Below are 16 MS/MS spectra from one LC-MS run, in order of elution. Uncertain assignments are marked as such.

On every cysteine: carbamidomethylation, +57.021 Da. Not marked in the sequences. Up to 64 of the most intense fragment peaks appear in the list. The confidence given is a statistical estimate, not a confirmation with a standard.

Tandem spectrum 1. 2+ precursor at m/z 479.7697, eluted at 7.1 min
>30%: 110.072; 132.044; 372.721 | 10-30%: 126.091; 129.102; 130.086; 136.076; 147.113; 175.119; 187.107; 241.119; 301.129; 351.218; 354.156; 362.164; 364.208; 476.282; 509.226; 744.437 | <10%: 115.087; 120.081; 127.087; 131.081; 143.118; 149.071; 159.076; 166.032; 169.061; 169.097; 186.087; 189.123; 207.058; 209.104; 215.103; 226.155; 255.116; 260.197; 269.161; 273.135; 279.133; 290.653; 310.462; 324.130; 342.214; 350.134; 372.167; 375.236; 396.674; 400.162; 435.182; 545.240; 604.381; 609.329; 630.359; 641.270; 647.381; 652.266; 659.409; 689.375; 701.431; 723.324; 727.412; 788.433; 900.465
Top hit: VDPK(+43.01)TVTR
Confidence in the match: strong, 90%
PTMs: carbamylation on K4; Molecular formula: C40H71N13O14; Share of listed intensity explained: 18%
Annotation:
y1 175.119
a2 187.107
b2 215.103
y6-NH3²⁺ 364.208
y6²⁺ 372.721
y3 375.236
y4 476.282
y5-NH3 630.359
y5 647.381
y6-NH3 727.412
y6 744.437

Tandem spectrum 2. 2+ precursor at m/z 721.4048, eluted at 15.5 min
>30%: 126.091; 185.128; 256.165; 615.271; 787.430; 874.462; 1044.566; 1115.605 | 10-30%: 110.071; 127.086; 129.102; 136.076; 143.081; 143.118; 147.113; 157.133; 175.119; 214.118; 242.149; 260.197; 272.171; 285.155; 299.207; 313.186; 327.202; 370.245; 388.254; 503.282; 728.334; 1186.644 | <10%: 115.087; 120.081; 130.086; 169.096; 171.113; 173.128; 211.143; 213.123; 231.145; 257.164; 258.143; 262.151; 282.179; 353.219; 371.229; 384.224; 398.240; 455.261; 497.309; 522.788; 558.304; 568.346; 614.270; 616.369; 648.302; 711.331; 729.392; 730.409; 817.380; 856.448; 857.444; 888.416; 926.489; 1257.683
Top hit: AAALAAVSGNLDAVAK
Confidence in the match: very strong, 99%
PTMs: none; Molecular formula: C62H108N18O21; Share of listed intensity explained: 52%
Annotation:
a2 115.087
y1-H2O 129.102
y1-NH3 130.086
b2 143.081
y1 147.113
b3 214.118
internal AAV 242.149
internal AAL 256.165
internal AVS 258.143
internal GNL 285.155
y3-H2O 299.207
b4 327.202
y4-H2O 370.245
y4-NH3 371.229
y4 388.254
b5 398.240
y5 503.282
y11²⁺ 522.788
y12²⁺ 558.304
b7 568.346
y6 616.369
y7 730.409
y8 787.430
y9-H2O 856.448
y9 874.462
y11 1044.566
y12 1115.605

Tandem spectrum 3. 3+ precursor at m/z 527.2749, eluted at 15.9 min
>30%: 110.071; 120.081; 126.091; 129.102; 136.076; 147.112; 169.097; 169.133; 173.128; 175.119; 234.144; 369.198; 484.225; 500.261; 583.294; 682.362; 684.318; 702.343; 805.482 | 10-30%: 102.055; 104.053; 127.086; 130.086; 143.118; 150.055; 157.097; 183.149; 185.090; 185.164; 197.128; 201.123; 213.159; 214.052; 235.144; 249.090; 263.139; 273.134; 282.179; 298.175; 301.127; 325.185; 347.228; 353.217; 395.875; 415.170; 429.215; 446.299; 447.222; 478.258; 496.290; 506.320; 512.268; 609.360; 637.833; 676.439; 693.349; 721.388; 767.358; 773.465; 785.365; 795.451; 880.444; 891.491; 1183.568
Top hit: PVTVDGDTLVVDGHR
Confidence in the match: very strong, 99%
PTMs: none; Molecular formula: C67H110N20O24; Share of listed intensity explained: 38%
Annotation:
immonium H 110.071
a2 169.133
y1 175.119
b2 197.128
b3 298.175
y3 369.198
y4 484.225
b5 512.268
y5 583.294
y6 682.362
b7 684.318
b8-H2O 767.358
b8 785.365
y7 795.451
b9-H2O 880.444
y11 1183.568

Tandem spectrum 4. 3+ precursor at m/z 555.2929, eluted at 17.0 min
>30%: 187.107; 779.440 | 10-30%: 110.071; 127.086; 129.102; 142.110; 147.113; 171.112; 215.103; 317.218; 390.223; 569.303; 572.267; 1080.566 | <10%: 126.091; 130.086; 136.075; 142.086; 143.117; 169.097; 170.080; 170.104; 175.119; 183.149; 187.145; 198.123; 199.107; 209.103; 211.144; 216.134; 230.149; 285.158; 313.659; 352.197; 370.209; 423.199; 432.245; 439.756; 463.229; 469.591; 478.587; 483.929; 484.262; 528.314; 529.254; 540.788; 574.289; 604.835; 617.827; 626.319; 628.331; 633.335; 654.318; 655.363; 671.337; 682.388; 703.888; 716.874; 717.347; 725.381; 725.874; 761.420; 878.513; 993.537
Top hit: none found

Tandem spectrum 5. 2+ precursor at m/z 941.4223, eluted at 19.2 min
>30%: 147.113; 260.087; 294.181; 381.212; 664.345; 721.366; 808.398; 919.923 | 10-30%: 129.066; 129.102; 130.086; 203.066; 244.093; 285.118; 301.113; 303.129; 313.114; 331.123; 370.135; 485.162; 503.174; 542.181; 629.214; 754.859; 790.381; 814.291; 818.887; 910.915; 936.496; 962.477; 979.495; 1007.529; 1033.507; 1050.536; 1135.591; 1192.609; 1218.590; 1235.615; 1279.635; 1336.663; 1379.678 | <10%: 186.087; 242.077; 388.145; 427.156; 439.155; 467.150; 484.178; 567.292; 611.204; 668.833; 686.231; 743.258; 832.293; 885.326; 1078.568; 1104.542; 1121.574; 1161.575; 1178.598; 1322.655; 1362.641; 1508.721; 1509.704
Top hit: SDGAGDGSGGAAK(+43.01)SGPWSFK
Confidence in the match: strong, 90%
PTMs: carbamylation on K13; Molecular formula: C79H116N24O30; Share of listed intensity explained: 76%
Annotation:
internal GA 129.066
y1-H2O 129.102
y1-NH3 130.086
y1 147.113
internal GAG 186.087
b2 203.066
b3-H2O 242.077
internal DGA 244.093
b3 260.087
y2 294.181
internal DGAG 301.113
a4 303.129
b4-H2O 313.114
b4 331.123
b5-H2O 370.135
y3 381.212
b5 388.145
b6-H2O 485.162
b6 503.174
b7-H2O 542.181
y4 567.292
b8-H2O 629.214
y5 664.345
b9-H2O 686.231
y6 721.366
b10-H2O 743.258
y7-H2O 790.381
y7 808.398
b11-H2O 814.291
b12-H2O 885.326
y8-NH3 962.477
y8 979.495
y9-NH3 1033.507
y9 1050.536
y10-NH3 1104.542
y10 1121.574
y11-NH3 1161.575
y11 1178.598
y12-NH3 1218.590
y12 1235.615
y13 1322.655
y14-NH3 1362.641
y14 1379.678

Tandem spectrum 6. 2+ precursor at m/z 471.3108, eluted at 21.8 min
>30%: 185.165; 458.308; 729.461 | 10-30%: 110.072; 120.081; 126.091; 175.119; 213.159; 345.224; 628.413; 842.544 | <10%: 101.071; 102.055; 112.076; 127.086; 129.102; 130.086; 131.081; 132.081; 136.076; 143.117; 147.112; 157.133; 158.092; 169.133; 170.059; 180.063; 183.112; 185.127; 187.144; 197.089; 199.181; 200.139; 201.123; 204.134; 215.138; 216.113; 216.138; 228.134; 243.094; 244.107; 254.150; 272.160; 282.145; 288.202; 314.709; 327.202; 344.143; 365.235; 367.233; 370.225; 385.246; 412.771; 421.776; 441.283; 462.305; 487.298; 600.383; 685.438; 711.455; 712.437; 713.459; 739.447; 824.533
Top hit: VLTK(+42.01)LGLR
Confidence in the match: very strong, 99%
PTMs: acetylation on K4; Molecular formula: C43H80N12O11; Share of listed intensity explained: 74%
Annotation:
immonium K(ac)-NH3 126.091
immonium K(ac) 143.117
y1-NH3 158.092
y1 175.119
a2 185.165
internal LT-CO 187.144
b2 213.159
internal LT 215.138
internal TK(+42.01)-H2O 254.150
internal TK(+42.01) 272.160
y2 288.202
y5²⁺ 314.709
y3 345.224
y6²⁺ 365.235
internal LTK(+42.01)-H2O 367.233
internal LTK(+42.01) 385.246
y7-H2O²⁺ 412.771
y7²⁺ 421.776
y4-NH3 441.283
y4 458.308
precursor-H2O²⁺ 462.305
y5 628.413
y6-H2O 711.455
y6-NH3 712.437
y6 729.461
y7-H2O 824.533
y7 842.544

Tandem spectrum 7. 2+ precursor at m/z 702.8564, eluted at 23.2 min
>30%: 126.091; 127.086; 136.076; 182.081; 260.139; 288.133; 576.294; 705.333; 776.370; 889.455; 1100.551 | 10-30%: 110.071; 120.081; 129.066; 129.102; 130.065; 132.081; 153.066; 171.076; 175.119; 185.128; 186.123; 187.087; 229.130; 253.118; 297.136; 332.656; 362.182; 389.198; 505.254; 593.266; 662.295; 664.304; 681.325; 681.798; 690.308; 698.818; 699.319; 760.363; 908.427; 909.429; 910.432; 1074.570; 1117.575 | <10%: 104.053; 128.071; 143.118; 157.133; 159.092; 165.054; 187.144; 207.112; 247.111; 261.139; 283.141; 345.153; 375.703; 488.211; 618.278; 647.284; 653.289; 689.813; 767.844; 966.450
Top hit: TWGK(+43.01)LAEAGMAAR
Confidence in the match: strong, 90%
PTMs: carbamylation on K4; Molecular formula: C60H97N19O18S; Share of listed intensity explained: 36%
Annotation:
immonium M 104.053
immonium W 159.092
y1 175.119
y2-NH3 229.130
a2 260.139
b2 288.133
b3 345.153
y5 505.254
y6 576.294
y7 705.333
y8 776.370
y9 889.455
y11-NH3 1100.551
y11 1117.575

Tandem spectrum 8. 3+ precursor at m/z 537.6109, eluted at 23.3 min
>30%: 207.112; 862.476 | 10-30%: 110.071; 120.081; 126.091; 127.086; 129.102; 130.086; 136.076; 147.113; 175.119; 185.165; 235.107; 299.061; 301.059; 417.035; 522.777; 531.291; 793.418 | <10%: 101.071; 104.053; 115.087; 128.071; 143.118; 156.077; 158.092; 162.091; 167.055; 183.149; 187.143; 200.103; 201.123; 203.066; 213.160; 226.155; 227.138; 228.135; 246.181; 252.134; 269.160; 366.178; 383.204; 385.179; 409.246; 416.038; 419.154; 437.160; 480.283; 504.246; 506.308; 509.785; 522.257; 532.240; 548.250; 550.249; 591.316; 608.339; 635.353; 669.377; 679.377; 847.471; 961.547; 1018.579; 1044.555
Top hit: SFSDLPK(+42.01)NAQAYVK isolated at M+1
Confidence in the match: very strong, 98%
PTMs: acetylation on K7; Molecular formula: C73H112N18O23; Share of listed intensity explained: 51%
Annotation:
immonium Q 101.071
immonium F 120.081
immonium K(ac)-NH3 126.091
y1-H2O 129.102
y1-NH3 130.086
immonium Y 136.076
immonium K(ac) 143.118
y1 147.113
internal AQ 200.103
internal SD 203.066
a2 207.112
b2 235.107
y2 246.181
internal NAQA 385.179
y3 409.246
b4-H2O 419.154
y4 480.283
a5 522.257
b5-H2O 532.240
b5 550.249
y5-NH3 591.316
y5 608.339
y6 679.377
y7 793.418

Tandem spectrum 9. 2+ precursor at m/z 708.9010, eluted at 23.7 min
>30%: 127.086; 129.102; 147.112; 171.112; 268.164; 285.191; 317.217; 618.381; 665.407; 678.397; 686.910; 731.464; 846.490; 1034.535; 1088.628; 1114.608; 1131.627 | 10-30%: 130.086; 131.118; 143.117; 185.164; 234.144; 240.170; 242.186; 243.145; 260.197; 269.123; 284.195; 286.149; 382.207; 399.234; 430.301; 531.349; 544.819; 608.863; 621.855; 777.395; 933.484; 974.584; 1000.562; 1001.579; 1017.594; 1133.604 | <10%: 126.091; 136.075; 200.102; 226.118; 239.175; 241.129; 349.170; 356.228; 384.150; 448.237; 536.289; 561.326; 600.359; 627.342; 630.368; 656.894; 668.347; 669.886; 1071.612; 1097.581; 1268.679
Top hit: VAIVTK(+27.99)TDLVDSK
Confidence in the match: strong, 90%
PTMs: formylation on K6; Molecular formula: C62H109N15O22; Share of listed intensity explained: 24%
Annotation:
y1-H2O 129.102
y1-NH3 130.086
a2 143.117
y1 147.112
b2 171.112
y2 234.144
b3 284.195
y3 349.170
y4 448.237
y5 561.326
y7 777.395
y8 933.484
y9 1034.535
y10 1133.604

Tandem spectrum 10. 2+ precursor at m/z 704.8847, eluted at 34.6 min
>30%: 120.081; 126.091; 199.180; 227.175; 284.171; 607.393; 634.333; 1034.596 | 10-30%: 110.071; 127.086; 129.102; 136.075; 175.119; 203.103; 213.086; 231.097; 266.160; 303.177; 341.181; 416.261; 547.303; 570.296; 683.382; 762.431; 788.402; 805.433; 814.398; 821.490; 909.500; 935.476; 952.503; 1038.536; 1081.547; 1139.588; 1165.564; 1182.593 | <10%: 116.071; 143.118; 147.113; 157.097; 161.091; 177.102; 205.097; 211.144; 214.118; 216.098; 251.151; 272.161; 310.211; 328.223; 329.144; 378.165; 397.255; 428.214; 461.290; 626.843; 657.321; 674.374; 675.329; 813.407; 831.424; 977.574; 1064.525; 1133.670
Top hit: LLTEFK(+43.01)SMIQR
Confidence in the match: strong, 90%
PTMs: carbamylation on K6; Molecular formula: C62H105N17O18S; Share of listed intensity explained: 47%
Annotation:
immonium F 120.081
y1 175.119
a2 199.180
internal TE-CO 203.103
internal TE-H2O 213.086
b2 227.175
internal TE 231.097
y2 303.177
b3-H2O 310.211
b3 328.223
internal TEF 378.165
y3 416.261
y4 547.303
y5 634.333
y6-NH3 788.402
y6 805.433
y7-NH3 935.476
y7 952.503
y8-NH3 1064.525
y8 1081.547
y9-NH3 1165.564
y9 1182.593

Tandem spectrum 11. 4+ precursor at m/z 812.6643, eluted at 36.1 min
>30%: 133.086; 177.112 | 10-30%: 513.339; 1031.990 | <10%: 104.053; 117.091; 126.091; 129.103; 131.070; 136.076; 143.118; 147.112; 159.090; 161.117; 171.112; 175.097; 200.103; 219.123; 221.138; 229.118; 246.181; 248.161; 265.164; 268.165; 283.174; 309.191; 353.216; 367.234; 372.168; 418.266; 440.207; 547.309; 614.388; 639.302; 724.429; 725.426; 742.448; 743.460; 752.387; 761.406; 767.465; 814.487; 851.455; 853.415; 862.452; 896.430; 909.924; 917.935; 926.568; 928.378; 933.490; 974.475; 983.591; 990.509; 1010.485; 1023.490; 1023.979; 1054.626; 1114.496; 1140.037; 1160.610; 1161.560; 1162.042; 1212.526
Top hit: MK(+43.01)HQAIVGNIGHFDNEIDMAGLAQTPGIVK
Confidence in the match: moderate, 80%
Alternatives: (+43.01)-MKHQAIVGNIGHFDNEIDMAGLAQTPGIVK (very weak, 5%)
Same sequence; the site is what is uncertain.
Annotation for the first candidate:
immonium M 104.053
y1-H2O 129.103
y1 147.112
y2 246.181
internal PGI 268.165
internal PGIV 367.234
b3 440.207
y5 513.339
y6 614.388
b5 639.302
y7-H2O 724.429
y7-NH3 725.426
y7 742.448
b6 752.387
b7 851.455
b15²⁺ 853.415
b16²⁺ 917.935
y9 926.568
b17²⁺ 974.475
y10 983.591
b18²⁺ 1031.990
y11 1054.626

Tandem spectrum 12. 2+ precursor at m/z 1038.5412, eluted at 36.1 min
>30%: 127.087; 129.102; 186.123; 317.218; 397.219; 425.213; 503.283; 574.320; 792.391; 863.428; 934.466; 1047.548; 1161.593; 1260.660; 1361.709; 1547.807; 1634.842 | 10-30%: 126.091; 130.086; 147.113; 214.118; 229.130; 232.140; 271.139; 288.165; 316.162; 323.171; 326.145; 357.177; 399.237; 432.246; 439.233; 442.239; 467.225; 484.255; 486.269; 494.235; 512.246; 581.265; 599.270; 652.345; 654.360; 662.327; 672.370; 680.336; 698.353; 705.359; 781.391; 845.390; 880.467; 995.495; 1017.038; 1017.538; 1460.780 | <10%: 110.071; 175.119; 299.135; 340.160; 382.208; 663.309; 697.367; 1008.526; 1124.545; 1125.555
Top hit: unknown

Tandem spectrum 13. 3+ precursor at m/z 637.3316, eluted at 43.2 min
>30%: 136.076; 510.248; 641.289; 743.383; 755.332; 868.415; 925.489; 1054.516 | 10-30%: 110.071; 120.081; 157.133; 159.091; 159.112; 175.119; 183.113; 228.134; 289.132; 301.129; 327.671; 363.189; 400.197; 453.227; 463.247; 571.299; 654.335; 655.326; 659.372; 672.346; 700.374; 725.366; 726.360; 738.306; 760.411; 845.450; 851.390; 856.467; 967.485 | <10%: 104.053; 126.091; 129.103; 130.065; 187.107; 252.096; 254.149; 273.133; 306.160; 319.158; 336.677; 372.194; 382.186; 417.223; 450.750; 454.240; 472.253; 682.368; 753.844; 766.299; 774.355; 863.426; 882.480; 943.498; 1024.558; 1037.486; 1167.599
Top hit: HYVK(+43.01)TALSVLNMGFMR
Confidence in the match: strong, 90%
PTMs: carbamylation on K4; Molecular formula: C85H136N24O22S2; Share of listed intensity explained: 79%
Annotation:
immonium M 104.053
immonium H 110.071
immonium F 120.081
immonium Y 136.076
internal SV-CO 159.112
y1 175.119
internal SV 187.107
internal LN 228.134
a2 273.133
y2-NH3 289.132
b2 301.129
y2 306.160
b5-H2O²⁺ 327.671
b5²⁺ 336.677
b6-H2O²⁺ 363.189
b6²⁺ 372.194
b3-H2O 382.186
b3 400.197
y3 453.227
b8-H2O²⁺ 463.247
b8²⁺ 472.253
y4 510.248
b4 571.299
y5 641.289
b5-H2O 654.335
b5 672.346
b6-H2O 725.366
b6-NH3 726.360
y6-NH3 738.306
b6 743.383
y6 755.332
y7-NH3 851.390
b7 856.467
y7 868.415
b8-H2O 925.489
b8 943.498
y8 967.485
b9-H2O 1024.558
y9-NH3 1037.486
y9 1054.516
y10 1167.599

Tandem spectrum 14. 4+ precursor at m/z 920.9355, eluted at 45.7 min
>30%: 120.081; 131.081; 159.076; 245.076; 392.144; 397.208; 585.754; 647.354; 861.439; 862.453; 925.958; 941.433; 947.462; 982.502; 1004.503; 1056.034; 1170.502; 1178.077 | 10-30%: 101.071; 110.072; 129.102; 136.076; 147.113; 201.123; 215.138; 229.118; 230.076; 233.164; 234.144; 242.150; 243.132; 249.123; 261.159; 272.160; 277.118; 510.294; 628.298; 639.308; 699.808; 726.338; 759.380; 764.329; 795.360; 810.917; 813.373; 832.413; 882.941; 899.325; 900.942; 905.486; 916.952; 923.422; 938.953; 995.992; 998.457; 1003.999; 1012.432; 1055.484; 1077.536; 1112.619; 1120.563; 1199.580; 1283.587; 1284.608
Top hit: SALTEHSSQGGDIDEFIETFTMEHISK(+43.01)HLYSK
Confidence in the match: moderate, 75%
Alternatives: something unlisted (very weak, 25%)
Annotation:
immonium Q 101.071
immonium H 110.072
immonium F 120.081
y1-H2O 129.102
a2 131.081
immonium Y 136.076
y1 147.113
b2 159.076
internal IS 201.123
internal LT 215.138
internal DI 229.118
internal GGD 230.076
internal FI-CO 233.164
y2 234.144
internal IE 243.132
internal DE 245.076
internal TF 249.123
internal FI 261.159
b3 272.160
internal EF 277.118
internal DEF 392.144
y3 397.208
y4 510.294
b12²⁺ 585.754
b6 639.308
y5 647.354
b14²⁺ 699.808
b7 726.338
b15²⁺ 764.329
b8-H2O 795.360
b8 813.373
y13²⁺ 832.413
y14²⁺ 882.941
y7 905.486
b9-H2O 923.422
y15-NH3²⁺ 938.953
b9 941.433
y15²⁺ 947.462
b10 998.457
y16²⁺ 1003.999
y16²⁺ M+1 1004.503
b11 1055.484
y17²⁺ 1077.536
b12 1170.502
y19²⁺ 1199.580
b13 1283.587

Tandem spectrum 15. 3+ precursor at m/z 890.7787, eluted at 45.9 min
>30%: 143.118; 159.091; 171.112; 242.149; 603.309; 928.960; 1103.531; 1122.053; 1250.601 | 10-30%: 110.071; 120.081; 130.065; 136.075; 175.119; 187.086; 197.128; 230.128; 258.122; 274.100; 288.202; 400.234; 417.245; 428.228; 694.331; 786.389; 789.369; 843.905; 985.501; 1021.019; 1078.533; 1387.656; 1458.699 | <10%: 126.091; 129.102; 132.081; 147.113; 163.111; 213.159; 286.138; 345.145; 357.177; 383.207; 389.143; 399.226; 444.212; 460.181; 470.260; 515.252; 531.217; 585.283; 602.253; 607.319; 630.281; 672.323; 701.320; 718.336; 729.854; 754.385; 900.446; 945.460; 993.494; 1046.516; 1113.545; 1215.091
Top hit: VAAWSDAIGLDLAHFGTK(+27.99)ADADEIR
Confidence in the match: strong, 85%
Alternatives: something unlisted (very weak, 15%)
PTMs: formylation on K18; Molecular formula: C118H180N32O39; Share of listed intensity explained: 81%
Annotation:
immonium H 110.071
immonium F 120.081
a2 143.118
immonium W 159.091
b2 171.112
y1 175.119
b3 242.149
y4-NH3²⁺ 258.122
internal GLD 286.138
y2 288.202
internal DAIG 357.177
internal WSD 389.143
internal IGLD 399.226
a4 400.234
y3 417.245
b4 428.228
internal AWSD 460.181
y5 603.309
b6 630.281
y12²⁺ 694.331
b7 701.320
y6 718.336
y13²⁺ 729.854
y14²⁺ 786.389
y7 789.369
y15²⁺ 843.905
y16²⁺ 900.446
y17²⁺ 928.960
y8 945.460
y18²⁺ 985.501
y19²⁺ 1021.019
y9 1046.516
y20²⁺ 1078.533
y10 1103.531
y21-NH3²⁺ 1113.545
y21²⁺ 1122.053
y22²⁺ 1215.091
y11 1250.601
y12 1387.656
y13 1458.699

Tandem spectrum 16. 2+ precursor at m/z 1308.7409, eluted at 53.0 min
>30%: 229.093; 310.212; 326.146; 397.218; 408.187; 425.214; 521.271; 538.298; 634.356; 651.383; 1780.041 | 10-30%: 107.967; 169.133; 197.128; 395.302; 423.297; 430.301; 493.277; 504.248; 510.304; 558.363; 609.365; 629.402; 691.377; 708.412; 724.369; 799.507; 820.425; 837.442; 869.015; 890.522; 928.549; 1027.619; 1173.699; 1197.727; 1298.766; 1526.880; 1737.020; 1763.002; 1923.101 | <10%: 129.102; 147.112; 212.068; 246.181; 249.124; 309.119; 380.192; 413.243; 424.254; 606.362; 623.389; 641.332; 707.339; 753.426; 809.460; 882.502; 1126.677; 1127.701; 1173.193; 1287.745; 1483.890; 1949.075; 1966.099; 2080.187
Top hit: NNPVLIGEPGVGK(+43.01)TAVVEGLAQAIVK
Confidence in the match: strong, 90%
PTMs: carbamylation on K13; Molecular formula: C116H198N32O36; Share of listed intensity explained: 83%
Annotation:
y1-H2O 129.102
y1 147.112
internal PV-CO 169.133
internal PV 197.128
b2-NH3 212.068
b2 229.093
y2 246.181
b3-NH3 309.119
internal PVL 310.212
b3 326.146
a4 397.218
b4-NH3 408.187
internal LIGE 413.243
internal PVLI 423.297
internal NPVL 424.254
b4 425.214
y4 430.301
a5 510.304
b5-NH3 521.271
b5 538.298
y5 558.363
internal PVLIGE 609.365
a6 623.389
y6 629.402
b6-NH3 634.356
b6 651.383
b7-NH3 691.377
b7 708.412
y8 799.507
b8-NH3 820.425
b8 837.442
y18²⁺ 890.522
y9 928.549
y10 1027.619
y11 1126.677
y12 1197.727
y13 1298.766
y15 1526.880
y18-NH3 1763.002
y18 1780.041
y20-NH3 1949.075
y20 1966.099

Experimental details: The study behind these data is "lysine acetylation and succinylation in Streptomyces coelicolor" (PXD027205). Sample: Streptomyces coelicolor. The study maps lysine acetylation and succinylation in Streptomyces coelicolor and tests how deleting the sirtuin-type deacylases CobB1 and CobB2 changes them. Wild type was profiled for the acetylome, and wild type, ∆SccobB1 and ∆SccobB2 were quantified in three biological replicates after antibody enrichment of acetylated or succinylated peptides. Conditions of this sample: strain: M145; material: mycelium cells; medium: TSB with 50 mM glucose; time: log phase, 2 days. Peptides were produced with trypsin as the protease. The peptide ions were fragmented by HCD; the mass spectrometer was Q Exactive HF-X.